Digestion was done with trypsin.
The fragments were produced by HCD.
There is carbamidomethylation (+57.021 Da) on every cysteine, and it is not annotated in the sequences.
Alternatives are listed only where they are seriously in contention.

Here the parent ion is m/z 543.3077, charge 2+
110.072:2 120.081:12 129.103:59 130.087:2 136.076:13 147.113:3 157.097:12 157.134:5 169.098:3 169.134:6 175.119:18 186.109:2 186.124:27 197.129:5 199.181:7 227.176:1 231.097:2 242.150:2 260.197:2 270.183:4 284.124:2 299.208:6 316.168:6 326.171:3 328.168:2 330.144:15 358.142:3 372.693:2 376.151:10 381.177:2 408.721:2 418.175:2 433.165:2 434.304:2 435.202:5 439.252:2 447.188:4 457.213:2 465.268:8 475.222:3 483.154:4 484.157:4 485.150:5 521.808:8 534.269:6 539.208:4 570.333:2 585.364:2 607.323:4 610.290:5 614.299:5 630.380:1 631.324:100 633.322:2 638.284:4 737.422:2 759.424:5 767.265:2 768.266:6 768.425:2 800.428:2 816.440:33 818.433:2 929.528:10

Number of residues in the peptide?
The peptide is 9 residues long.

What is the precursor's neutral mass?
1084.601 Da, where the mass equals 2 times (m/z − 1.00728).

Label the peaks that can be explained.
129.10 is a1, 157.10 is b1, 169.13 is int. PV-CO, 175.12 is y1, 186.12 is int. GK, 197.13 is int. PV, 270.18 is b2, 299.21 is a3, 316.17 is y5++, 328.17 is int. PVM, 408.72 is y7++, 418.18 is y3-NH3, 435.20 is y3, 457.21 is int. PVME, 465.27 is y8++, 534.27 is y4, 614.30 is y5-NH3, 631.32 is y5, 759.42 is y6, 816.44 is y7, 929.53 is y8

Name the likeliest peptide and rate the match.
1. (carb)-ILGKPVMER, probability 90%

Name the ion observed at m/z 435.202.
m/z 435.202 represents y3, namely the last 3 residues (MER), charge 1+.

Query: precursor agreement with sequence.
The expected m/z is 543.3104, making the error -5.0 ppm.